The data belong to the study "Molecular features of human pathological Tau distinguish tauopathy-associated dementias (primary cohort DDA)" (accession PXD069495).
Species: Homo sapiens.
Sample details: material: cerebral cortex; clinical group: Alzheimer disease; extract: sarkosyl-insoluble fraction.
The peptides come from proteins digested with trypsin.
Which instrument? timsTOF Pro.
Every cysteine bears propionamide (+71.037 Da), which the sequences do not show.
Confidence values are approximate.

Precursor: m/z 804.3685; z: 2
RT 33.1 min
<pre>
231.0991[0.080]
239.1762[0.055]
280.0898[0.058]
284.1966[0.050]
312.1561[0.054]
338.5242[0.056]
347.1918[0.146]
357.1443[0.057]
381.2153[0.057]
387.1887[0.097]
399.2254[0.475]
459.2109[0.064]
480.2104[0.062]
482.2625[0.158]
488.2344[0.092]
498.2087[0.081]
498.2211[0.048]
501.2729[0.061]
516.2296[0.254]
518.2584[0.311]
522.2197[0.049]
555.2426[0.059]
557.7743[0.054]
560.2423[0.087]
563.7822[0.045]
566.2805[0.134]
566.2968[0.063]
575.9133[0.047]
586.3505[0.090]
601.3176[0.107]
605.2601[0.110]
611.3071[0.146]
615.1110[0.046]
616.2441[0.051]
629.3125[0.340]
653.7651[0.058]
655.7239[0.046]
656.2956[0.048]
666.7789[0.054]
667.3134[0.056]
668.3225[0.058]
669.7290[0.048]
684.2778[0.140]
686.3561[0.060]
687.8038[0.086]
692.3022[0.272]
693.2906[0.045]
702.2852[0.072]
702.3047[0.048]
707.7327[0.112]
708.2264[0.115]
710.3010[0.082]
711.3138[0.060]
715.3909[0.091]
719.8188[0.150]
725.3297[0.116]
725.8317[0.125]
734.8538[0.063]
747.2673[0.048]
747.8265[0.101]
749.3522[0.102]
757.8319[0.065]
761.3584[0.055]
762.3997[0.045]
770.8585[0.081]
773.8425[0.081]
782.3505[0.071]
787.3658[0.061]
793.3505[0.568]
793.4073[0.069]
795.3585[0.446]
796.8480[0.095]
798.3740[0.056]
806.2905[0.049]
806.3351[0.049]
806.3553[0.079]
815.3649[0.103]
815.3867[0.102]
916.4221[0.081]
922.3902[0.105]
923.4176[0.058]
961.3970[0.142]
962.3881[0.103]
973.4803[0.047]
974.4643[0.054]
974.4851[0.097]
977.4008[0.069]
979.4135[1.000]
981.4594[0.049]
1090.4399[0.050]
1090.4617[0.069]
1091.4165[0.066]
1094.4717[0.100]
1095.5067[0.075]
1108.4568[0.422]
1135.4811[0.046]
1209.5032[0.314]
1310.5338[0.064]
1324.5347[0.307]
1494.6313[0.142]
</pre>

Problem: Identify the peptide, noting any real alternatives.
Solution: IGLDTEGETCGNAEK - very strong

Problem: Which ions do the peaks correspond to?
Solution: y9 (979.4135); y7 (793.3505); b4 (399.2254); parent-H2O 2+ (795.3585); y10 (1108.4568); b6 (629.3125); y11 (1209.5032); y5 (518.2584); y12 (1324.5347); y6 (692.3022); b5-H2O (482.2625); y3 (347.1918); b6-H2O (611.3071); y9-H2O (961.3970); y14 (1494.6313); y11 2+ (605.2601); a6 (601.3176); y8 (922.3902); y9-NH3 (962.3881); b8 (815.3867); y14 2+ (747.8265); internal GLDT (387.1887); y13-H2O 2+ (710.3010); b9 (916.4221); internal TE (231.0991); b10 (1090.4617); y10-NH3 (1091.4165); internal LDTE (459.2109); y12-H2O 2+ (653.7651); b7-H2O (668.3225); b4-H2O (381.2153); b3 (284.1966); y10-H2O (1090.4399)

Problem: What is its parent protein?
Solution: Uroporphyrinogen-III synthase (Mgu, P10746), residues 110 to 124.

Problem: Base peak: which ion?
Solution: That peak, m/z 979.4135, is y9: the last 9 residues (GETCGNAEK), charge 1+.

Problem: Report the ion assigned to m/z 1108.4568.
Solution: Identity of m/z 1108.4568: y10 - the last 10 residues (EGETCGNAEK), charge 1+.

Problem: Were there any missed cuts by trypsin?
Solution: No missed sites.